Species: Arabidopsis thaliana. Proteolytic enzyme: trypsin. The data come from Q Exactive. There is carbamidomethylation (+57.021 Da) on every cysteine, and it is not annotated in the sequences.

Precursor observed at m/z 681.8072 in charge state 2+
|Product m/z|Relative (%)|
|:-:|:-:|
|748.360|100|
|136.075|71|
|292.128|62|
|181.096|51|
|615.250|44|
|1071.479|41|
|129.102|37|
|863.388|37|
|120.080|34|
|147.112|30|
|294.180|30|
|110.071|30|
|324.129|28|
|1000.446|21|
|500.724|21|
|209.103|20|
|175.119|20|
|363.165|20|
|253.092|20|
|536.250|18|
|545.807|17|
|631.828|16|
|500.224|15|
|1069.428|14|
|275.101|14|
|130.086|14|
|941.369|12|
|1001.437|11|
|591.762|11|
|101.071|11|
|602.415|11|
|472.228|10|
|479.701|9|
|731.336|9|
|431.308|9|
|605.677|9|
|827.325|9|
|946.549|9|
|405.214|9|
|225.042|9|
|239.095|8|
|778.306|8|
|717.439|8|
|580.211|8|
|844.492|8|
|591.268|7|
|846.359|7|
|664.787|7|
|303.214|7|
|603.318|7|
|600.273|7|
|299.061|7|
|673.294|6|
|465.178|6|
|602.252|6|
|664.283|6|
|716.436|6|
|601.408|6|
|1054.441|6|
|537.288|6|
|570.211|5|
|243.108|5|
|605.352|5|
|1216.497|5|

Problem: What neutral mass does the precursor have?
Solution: It comes to 1361.600 Da, via (m/z − 1.00728) × 2.

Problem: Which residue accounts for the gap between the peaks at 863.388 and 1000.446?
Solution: The residue mass of histidine (H) is 137.059, which matches the gap of 137.058.

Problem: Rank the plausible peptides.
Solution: {"YQAHDPDNQFK": "99%"}

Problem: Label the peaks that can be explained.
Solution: y1 +K (147.112), y2 +F (294.180), y6 (748.360), y7 +D (863.388), y8 +H (1000.446), y8^2 (500.724), y9 +A (1071.479), y9^2 (536.250), y10^2 +Q (600.273), b2 +YQ (292.128), b3 +A (363.165), b4 +H (500.224), b5 +D (615.250), b7 +PD (827.325), b8 +N (941.369), b9 +Q (1069.428), b10 +F (1216.497), y1-18 (129.102), y1-17 (130.086), y3-17 (405.214), y6-17 (731.336), y7-17 (846.359), y10-18^2 (591.268), y10-17^2 (591.762), b2-17 (275.101), a4 (472.228), precursor-17^2 (673.294), internal AH (209.103), internal NQ (243.108), internal HD (253.092), internal AHD (324.129), internal PDNQF (602.252), immonium Q (101.071), immonium H (110.071), immonium F (120.080), immonium Y (136.075)

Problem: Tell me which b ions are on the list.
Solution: b2, b3, b4, b5, b7, b8, b9 and b10.

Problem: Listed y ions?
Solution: y1, y2, y6, y7, y8, y9 and y10.

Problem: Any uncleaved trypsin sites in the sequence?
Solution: None.

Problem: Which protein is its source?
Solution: Small ribosomal subunit protein uS17c (RPS17, P16180), residues 89 to 99 (other genes whose proteins hold it: 1).